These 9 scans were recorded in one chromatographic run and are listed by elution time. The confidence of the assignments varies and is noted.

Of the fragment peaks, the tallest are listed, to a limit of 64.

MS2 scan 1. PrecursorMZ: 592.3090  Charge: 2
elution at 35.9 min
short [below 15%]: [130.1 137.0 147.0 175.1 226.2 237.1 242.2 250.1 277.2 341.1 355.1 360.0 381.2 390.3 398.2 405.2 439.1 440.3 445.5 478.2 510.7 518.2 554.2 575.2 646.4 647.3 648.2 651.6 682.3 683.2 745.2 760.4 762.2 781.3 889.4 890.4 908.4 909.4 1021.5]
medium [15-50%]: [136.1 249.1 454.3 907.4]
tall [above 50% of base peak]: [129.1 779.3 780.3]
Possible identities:
1. YLKPQDYTR, 0.99
Measured neutral mass: 1182.603 Da
Fragment matches: 175.1 is y1; 249.1 is a2; 277.2 is b2; 381.2 is y6-H2O++; 390.3 is y6++; 405.2 is b3; 439.1 is y3; 440.3 is y3 isotope; 454.3 is y7++; 510.7 is y8++; 554.2 is y4; 682.3 is y5; 762.2 is y6-NH3; 779.3 is y6; 780.3 is y6 isotope; 889.4 is y7-H2O; 907.4 is y7

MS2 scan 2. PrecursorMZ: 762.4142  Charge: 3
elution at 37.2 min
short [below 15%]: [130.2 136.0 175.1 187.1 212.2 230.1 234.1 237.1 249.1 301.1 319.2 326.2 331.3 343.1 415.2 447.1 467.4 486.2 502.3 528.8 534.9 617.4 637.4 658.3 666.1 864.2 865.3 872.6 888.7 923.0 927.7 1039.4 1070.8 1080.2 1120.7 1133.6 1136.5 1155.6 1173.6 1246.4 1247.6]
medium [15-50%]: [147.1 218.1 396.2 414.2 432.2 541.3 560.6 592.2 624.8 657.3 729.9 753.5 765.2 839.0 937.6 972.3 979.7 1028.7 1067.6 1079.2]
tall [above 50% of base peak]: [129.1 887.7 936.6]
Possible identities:
1. KTIAPPTATRT[Phospho]PEAQTPLLAK, 0.40
2. KTIAPPT[Phospho]ATRTPEAQTPLLAK, 0.30
3. KTIAPPTAT[Phospho]RTPEAQTPLLAK, 0.20
Measured neutral mass: 2284.221 Da
Fragment matches (top candidate): 129.1 is y1-H2O; 147.1 is y1; 218.1 is y2; 230.1 is b2; 326.2 is b3-NH3; 331.3 is y3; 343.1 is b3; 396.2 is b4-H2O; 414.2 is b4; 415.2 is b4 isotope; 486.2 is y9++; 541.3 is y5; 624.8 is y11++ or y17+++; 729.9 is prec-H3PO4+++; 753.5 is y13++; 839.0 is y16-H3PO4++; 872.6 is b17-H3PO4++; 887.7 is y17-H3PO4++ or y16++; 923.0 is y18-H3PO4++; 936.6 is y17++; 972.3 is y18++; 979.7 is y19-H3PO4++; 1028.7 is y19++; 1067.6 is y10; 1079.2 is y20++; 1120.7 is b11-H3PO4

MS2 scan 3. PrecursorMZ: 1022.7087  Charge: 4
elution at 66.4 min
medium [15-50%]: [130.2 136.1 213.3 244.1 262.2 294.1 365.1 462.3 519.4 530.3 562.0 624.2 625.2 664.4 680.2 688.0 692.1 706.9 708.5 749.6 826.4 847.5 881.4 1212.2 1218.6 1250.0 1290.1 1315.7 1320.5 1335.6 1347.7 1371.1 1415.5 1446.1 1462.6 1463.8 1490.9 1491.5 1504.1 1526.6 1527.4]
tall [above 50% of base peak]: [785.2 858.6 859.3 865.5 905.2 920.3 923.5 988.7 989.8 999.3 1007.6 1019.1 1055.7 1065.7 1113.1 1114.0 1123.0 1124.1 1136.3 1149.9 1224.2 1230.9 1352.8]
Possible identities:
1. SNDGSYSLVLAGGYEDDVDN[Deamidated]GNEFTYTGSGGRDLSGNKR, 0.55
2. SNDGSYSLVLAGGYEDDVDNGNEFTYTGSGGRDLSGNKR isolated at M+1, 0.10
3. SNDGSYSLVLAGGYEDDVDNGN[Deamidated]EFTYTGSGGRDLSGNKR, 0.05
4. SNDGSYSLVLAGGYEDDVDNGNEFTYTGSGGRDLSGN[Deamidated]KR, 0.05
Measured neutral mass: 4086.806 Da
Fragment matches (top candidate): 136.1 is Imm-Y; 462.3 is b9++; 530.3 is y10++; 624.2 is b6; 749.6 is y21+++; 858.6 is y16++; 859.3 is y24+++; 923.5 is b9; 1065.7 is b21++; 1230.9 is y23++; 1352.8 is y25++; 1462.6 is y27++ or b28-H2O++; 1491.5 is y28++; 1526.6 is y29++

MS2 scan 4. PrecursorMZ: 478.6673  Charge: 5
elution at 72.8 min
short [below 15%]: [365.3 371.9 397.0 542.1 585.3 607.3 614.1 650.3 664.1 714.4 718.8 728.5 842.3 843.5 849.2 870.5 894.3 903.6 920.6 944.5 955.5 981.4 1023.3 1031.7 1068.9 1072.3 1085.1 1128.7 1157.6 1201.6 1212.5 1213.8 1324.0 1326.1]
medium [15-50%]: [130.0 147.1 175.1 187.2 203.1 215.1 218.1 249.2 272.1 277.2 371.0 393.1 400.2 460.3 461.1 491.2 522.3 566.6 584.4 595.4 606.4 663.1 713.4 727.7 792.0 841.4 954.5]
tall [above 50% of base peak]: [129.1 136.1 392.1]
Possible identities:
1. YLDVLSDEEIEKIKELAKPR isolated at M+1, 0.99
Measured neutral mass: 2388.300 Da (M+1 peak)
Fragment matches: 136.1 is Imm-Y; 175.1 is y1; 249.2 is a2; 272.1 is y2; 277.2 is b2; 392.1 is b3; 393.1 is b3 isotope; 400.2 is y3; 491.2 is b4; 542.1 is y9++; 566.6 is y14+++; 584.4 is y5; 585.3 is y5 isotope; 606.4 is y10++; 663.1 is y11++; 713.4 is y6; 714.4 is y6 isotope; 727.7 is y12++; 792.0 is y13++; 841.4 is y7; 842.3 is y7 isotope; 954.5 is y8; 955.5 is y8 isotope

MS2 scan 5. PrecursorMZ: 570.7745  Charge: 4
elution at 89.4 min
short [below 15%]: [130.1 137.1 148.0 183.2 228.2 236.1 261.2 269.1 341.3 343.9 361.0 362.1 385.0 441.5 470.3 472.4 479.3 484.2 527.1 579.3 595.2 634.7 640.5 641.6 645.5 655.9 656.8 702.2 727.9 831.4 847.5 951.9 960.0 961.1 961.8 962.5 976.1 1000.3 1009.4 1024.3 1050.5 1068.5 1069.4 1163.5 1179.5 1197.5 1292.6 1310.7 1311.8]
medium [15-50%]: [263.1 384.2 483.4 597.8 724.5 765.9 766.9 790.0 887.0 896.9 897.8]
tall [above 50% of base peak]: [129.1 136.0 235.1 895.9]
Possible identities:
1. VYVKPDMHLEGEDLLLEIE with a calcium ion in place of two protons (+37.947 Da) (unlocalised), 0.90
Measured neutral mass: 2279.069 Da
Fragment matches: 136.0 is Imm-Y; 148.0 is y1; 235.1 is a2; 261.2 is y2; 263.1 is b2; 472.4 is b4-H2O; 597.8 is b10-H2O++; 640.5 is y16+++; 702.2 is b6; 724.5 is y12++; 727.9 is y18+++; 790.0 is y13++; 847.5 is y14++; 887.0 is y15-H2O++; 895.9 is y15++; 960.0 is y16++; 1009.4 is y17++; 1050.5 is y9-H2O; 1068.5 is y9; 1069.4 is y9 isotope; 1179.5 is y10-H2O; 1197.5 is y10; 1292.6 is y11-H2O; 1310.7 is y11; 1311.8 is y11 isotope

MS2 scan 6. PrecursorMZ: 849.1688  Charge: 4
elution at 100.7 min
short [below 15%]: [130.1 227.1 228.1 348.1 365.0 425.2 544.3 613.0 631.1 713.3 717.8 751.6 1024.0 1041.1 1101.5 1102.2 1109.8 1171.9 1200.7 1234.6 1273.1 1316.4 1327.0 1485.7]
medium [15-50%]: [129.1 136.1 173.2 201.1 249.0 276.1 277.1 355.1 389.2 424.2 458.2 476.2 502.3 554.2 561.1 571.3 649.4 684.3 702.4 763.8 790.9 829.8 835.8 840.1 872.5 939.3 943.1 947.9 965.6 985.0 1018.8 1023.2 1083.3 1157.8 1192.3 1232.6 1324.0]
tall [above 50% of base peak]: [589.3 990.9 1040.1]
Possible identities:
1. FEM[Oxidation]EQNLRQGVDADINGLRQVLDNLTMEK isolated at M+1, 0.40
2. FEM[Oxidation]EQNLRQGVDADIN[Deamidated]GLRQVLDNLTMEK, 0.10
3. FEM[Oxidation]EQN[Deamidated]LRQGVDADINGLRQVLDNLTMEK, 0.05
4. FEM[Oxidation]EQNLRQ[Deamidated]GVDADINGLRQVLDNLTMEK, 0.05
Measured neutral mass: 3392.646 Da (M+1 peak)
Fragment matches (top candidate): 129.1 is y1-H2O; 249.0 is a2; 276.1 is y2; 389.2 is y3-H2O; 424.2 is b3; 544.3 is y14+++; 872.5 is y15++; 939.3 is b16++; 947.9 is y25+++; 965.6 is y17++; 990.9 is y26+++; 1023.2 is y18++; 1040.1 is b27+++; 1102.2 is b19++; 1232.6 is b10-NH3

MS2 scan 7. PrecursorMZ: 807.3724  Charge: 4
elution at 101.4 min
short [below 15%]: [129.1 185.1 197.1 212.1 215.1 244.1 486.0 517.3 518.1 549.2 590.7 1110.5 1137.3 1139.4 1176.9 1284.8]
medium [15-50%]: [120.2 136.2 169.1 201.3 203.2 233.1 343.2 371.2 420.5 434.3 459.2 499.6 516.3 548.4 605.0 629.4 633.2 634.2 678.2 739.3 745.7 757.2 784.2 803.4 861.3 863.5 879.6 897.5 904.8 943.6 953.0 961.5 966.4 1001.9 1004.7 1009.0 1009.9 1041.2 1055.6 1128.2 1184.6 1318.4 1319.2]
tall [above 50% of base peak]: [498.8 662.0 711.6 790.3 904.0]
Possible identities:
1. REEAFPHEVINVLADAPNPDDPEDFPALA plus a calcium ion in place of two protons (+37.947 Da), site not determined, 0.90
Measured neutral mass: 3225.460 Da
Fragment matches: 120.2 is Imm-F; 129.1 is a1; 185.1 is y2-H2O; 203.2 is y2; 371.2 is y4; 434.3 is b7++; 486.0 is b4; 498.8 is b8++; 518.1 is y5; 548.4 is b9++; 605.0 is b10++; 633.2 is y6 or b5; 662.0 is b11++; 711.6 is b12++; 790.3 is b21+++; 803.4 is b14++; 861.3 is b15++; 904.0 is b24+++; 1001.9 is b18++; 1009.0 is b27+++; 1184.6 is b21++

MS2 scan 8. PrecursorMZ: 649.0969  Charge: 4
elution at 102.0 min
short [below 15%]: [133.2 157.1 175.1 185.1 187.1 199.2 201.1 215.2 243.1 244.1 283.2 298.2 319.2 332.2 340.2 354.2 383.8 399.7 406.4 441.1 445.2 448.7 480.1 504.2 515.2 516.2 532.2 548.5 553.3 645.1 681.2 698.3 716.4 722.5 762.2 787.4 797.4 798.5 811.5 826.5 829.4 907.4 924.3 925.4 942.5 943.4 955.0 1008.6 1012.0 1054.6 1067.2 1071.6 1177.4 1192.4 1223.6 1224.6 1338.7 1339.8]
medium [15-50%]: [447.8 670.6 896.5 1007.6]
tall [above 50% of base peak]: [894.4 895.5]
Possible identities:
1. EGNASGVTLLEALDCIIPPQRPTAK, 0.99
Measured neutral mass: 2592.358 Da
Fragment matches: 187.1 is b2; 201.1 is y2-NH3; 283.2 is b3-H2O; 319.2 is y3; 354.2 is b4-H2O; 441.1 is b5-H2O; 447.8 is y8++; 516.2 is b6; 698.3 is b8-H2O; 716.4 is b8; 762.2 is y14++; 797.4 is y7; 798.5 is y7 isotope; 811.5 is b9-H2O; 826.5 is y15++; 829.4 is b9; 894.4 is y8; 895.5 is y8 isotope; 925.4 is b10-NH3; 942.5 is b10; 943.4 is b10 isotope; 1007.6 is y9; 1008.6 is y9 isotope; 1071.6 is b11; 1338.7 is y12; 1339.8 is y12 isotope

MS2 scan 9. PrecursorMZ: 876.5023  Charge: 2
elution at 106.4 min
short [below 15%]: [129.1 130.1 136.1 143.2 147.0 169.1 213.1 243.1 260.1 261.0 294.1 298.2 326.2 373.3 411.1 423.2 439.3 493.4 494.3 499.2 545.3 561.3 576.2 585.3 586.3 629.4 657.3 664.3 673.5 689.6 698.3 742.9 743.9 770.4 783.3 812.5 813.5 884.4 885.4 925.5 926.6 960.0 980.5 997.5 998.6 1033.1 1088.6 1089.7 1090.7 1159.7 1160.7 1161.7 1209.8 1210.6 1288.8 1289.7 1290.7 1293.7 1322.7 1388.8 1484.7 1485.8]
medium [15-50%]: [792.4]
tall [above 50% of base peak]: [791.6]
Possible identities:
1. GLPPVQ[Deamidated]AYLNIPDIIK, 0.80
2. GLPPVQAYLN[Deamidated]IPDIIK, 0.15
Measured neutral mass: 1750.990 Da
Fragment matches (top candidate): 129.1 is y1-H2O; 136.1 is Imm-Y; 143.2 is a2; 147.0 is y1; 243.1 is y2-NH3; 260.1 is y2; 373.3 is y3; 576.2 is b6-NH3; 585.3 is y5; 664.3 is b7; 698.3 is y6; 742.9 is y13++; 791.6 is y14++; 812.5 is y7; 925.5 is y8; 1088.6 is y9; 1159.7 is y10; 1288.8 is y11; 1484.7 is y13

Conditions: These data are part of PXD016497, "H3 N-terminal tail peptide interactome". The sample is from Xenopus laevis. Conditions of this sample: material: egg extract; extract: biotinylated H3.3 N-terminal tail peptide pull-down, streptavidin beads. The digestion used trypsin. MS instrument: Orbitrap Fusion | fragmentation: HCD. Fragments were measured at unit resolution, so match them within 0.5 m/z.